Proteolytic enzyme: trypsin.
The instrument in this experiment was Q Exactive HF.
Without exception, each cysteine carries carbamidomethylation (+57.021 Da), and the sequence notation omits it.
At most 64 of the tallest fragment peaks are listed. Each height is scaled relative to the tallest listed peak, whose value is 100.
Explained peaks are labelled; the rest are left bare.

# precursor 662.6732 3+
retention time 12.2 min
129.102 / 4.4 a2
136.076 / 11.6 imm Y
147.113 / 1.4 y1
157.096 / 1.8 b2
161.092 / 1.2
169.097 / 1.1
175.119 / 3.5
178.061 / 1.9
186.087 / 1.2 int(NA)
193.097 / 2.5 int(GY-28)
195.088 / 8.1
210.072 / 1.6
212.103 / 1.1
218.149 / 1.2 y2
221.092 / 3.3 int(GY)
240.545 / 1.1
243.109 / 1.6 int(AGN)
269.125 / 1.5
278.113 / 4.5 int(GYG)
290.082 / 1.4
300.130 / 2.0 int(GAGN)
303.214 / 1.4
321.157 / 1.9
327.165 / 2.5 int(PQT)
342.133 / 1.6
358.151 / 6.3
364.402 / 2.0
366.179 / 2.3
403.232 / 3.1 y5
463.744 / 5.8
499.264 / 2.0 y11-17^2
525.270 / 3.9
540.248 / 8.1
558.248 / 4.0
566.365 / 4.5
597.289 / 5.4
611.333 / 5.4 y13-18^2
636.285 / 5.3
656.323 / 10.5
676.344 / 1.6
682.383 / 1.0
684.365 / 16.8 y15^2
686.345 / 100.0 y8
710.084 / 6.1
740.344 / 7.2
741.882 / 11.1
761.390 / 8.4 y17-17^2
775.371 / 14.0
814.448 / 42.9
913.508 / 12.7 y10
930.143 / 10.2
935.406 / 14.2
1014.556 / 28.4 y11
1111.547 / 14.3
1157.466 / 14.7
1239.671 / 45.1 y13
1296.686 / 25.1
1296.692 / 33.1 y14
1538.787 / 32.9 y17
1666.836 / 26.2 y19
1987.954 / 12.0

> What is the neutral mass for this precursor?
Neutral mass = 3 × (m/z − 1.00728) = 1984.998 Da.

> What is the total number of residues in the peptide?
Peptide length = 22 residues.

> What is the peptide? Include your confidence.
VGYGAGNAGPQTVKPGEGGAAK (prob. 99%)

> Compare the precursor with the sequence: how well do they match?
m/z calculated: 662.6728. Resulting error: +0.6 ppm.